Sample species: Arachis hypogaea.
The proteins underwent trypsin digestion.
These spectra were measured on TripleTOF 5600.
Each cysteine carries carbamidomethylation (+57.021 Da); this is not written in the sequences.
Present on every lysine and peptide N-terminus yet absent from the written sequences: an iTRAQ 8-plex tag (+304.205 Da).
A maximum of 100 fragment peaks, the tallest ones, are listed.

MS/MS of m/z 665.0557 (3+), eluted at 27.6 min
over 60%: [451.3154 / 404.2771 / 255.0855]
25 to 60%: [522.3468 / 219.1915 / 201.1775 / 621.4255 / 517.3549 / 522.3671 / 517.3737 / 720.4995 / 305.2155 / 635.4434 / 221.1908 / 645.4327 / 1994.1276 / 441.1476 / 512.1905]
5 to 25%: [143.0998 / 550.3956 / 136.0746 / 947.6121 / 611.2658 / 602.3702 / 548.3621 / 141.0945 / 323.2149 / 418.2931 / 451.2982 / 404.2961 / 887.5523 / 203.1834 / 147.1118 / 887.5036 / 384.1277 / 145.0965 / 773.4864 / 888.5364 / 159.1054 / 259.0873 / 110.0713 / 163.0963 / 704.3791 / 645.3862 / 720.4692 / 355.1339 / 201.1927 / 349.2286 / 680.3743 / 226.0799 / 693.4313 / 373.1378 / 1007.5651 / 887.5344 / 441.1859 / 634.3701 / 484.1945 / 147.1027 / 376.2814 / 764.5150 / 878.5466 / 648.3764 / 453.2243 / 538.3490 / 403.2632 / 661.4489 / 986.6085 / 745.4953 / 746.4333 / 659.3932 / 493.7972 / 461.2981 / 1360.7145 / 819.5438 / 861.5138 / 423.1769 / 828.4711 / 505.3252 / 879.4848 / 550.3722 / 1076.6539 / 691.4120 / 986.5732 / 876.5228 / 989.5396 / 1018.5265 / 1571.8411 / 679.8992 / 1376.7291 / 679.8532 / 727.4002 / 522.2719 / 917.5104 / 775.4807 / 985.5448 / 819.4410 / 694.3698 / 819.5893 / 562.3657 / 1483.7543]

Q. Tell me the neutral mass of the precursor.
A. Neutral mass: 1992.145 Da; formula: (m/z − 1.00728) × 3.

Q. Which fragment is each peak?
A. 451.3154 [y1] | 522.3468 [y2] | 635.4434 [y3] | 878.5466 [y5] | 1007.5651 [y6] | 404.2771 [b1] | 517.3737 [b2] | 645.4327 [b3] | 773.4864 [b4] | 887.5344 [b5] | 986.6085 [b6] | 505.3252 [y2-NH3] | 861.5138 [y5-NH3] | 989.5396 [y6-H2O] | 1571.8411 [y11-H2O] | 376.2814 [a1] | 745.4953 [a4] | 659.3932 [p-NH3^3+] | 373.1378 [int(ENE)] | 305.2155 [whole tag]

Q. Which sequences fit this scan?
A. VIQQNVENELAK [99%]